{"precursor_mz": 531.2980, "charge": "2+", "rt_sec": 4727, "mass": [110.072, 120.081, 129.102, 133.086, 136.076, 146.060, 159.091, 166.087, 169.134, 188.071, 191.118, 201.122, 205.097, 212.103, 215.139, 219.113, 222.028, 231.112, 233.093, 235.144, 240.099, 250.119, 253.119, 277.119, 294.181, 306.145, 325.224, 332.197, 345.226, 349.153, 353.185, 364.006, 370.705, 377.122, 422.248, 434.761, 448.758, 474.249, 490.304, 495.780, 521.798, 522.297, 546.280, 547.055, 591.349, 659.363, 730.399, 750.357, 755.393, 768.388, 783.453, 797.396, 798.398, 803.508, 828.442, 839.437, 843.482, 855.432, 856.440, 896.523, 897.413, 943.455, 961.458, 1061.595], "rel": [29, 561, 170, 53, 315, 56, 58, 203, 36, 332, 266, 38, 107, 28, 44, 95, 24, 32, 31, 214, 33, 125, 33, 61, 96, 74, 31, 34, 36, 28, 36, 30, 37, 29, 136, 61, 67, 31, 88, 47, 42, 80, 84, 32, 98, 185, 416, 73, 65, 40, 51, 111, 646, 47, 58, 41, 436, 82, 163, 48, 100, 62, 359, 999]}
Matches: {"AFLALRSHF": "99%"}
Mods: none | Elemental formula: C51H76N14O11 | Theoretical neutral mass: 1060.5818 Da | Mass error: -0.3 ppm | Explained intensity: 45% | Backbone bonds with an ion: 6 of 8 | From protein: DNA-dependent protein kinase catalytic subunit (PRKDC, P78527) | Position in protein: 3896-3904 | Protein's organism: Homo sapiens | Stretches of unproven order: R6-H8
Assignments:
| m/z | ion |
|---|---|
| 110.072 | Imm-H |
| 120.081 | Imm-F |
| 166.087 | y(1) |
| 191.118 | a(2) |
| 219.113 | b(2) |
| 332.197 | b(3) |
| 422.248 | y(7)^2 |
| 448.758 | b(8)^2 |
| 495.780 | y(8)^2 |
| 522.297 | precursor-18^2 |
| 546.280 | y(4) |
| 659.363 | y(5) |
| 730.399 | y(6) |
| 843.482 | y(7) |
| 1061.595 | precursor |

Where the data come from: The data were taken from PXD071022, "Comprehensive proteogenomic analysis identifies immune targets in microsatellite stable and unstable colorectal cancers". The material is from Homo sapiens. Sample conditions: material: primary tumor tissue (sigmoid colon); clinical group: colon adenocarcinoma; extract: HLA class I peptides (W6/32 immunoprecipitation). Peptides analyzed as is, no protease digest. The experiment used Orbitrap Ascend as its mass spectrometer.